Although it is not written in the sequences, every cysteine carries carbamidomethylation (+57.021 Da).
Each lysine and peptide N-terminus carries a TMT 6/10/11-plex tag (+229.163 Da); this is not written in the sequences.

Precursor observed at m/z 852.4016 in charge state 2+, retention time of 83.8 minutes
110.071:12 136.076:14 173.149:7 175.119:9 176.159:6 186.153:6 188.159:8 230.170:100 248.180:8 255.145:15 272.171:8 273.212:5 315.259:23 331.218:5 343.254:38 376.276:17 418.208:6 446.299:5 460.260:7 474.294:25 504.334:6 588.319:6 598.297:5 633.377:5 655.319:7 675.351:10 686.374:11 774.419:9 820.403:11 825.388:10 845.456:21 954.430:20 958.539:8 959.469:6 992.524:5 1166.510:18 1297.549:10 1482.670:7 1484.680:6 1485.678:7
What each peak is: y1 +R at 175.119, y2 +P at 272.171, y4 +YY at 598.297, b1 +L at 343.254, b2 +M at 474.294, b4 +PD at 686.374, b7 +EGS at 959.469, y2-NH3 at 255.145, y3-NH3 at 418.208, y7-CH4SO at 825.388, y8-CH4SO at 954.430, y10-CH4SO at 1166.510, y11-CH4SO at 1297.549, a1 at 315.259, a2 at 446.299, prec-CH4SO 2+ at 820.403, imm Y at 136.076, whole tag at 230.170
Assignment: LMPDEGSM(ox)YYPR
Estimated probability: 99%
Elemental formula: C72[13C]4H115N16[15N]O23S2; Monoisotopic mass: 1702.7898 Da; Error: -0.7 ppm; Explained intensity: 65%; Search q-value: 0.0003; Protein: Ganglioside-induced differentiation-associated protein 1 (Gdap1, O88741); Position in protein: 109-120; Taxon: Mus musculus
Another precursor seems to contribute: TEQSVALLEQK (2+, m/z 852.50): y1 at 376.276, b2 at 460.260, y2 at 504.334, b3 at 588.319, y3 at 633.377, b4 at 675.351, b5 at 774.419, b6 at 845.456, b7 at 958.539

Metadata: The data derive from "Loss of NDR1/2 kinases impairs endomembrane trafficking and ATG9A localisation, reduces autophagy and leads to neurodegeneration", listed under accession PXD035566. Sample source (organism): Mus musculus. The study asks how loss of the kinases NDR1 and NDR2 in neurons affects brain proteostasis, endocytosis and autophagy. Hippocampi from five neuron-specific Ndr1/2 double knockout mice and five control littermates at postnatal day 20 were TMT 10-plex labelled and analysed for total proteome and phosphoproteome. Only two runs are deposited: one high-pH fraction of the total proteome acquired with two fragmentation methods. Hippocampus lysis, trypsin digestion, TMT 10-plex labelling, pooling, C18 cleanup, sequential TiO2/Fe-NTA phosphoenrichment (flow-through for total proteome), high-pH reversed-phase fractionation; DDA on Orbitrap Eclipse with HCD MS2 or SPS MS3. Sample details: strain: C57BL/6J background; material: hippocampus; time: postnatal day 20; extract: total proteome (phospho-enrichment flow-through), high-pH reversed-phase fraction; tmt mix: 5 control and 5 Ndr1/2 double knockout hippocampi; fraction: high-pH fraction 4. Enzymatic digestion was performed using trypsin. Mass spectrometer: Orbitrap Eclipse. Fragmentation method: HCD.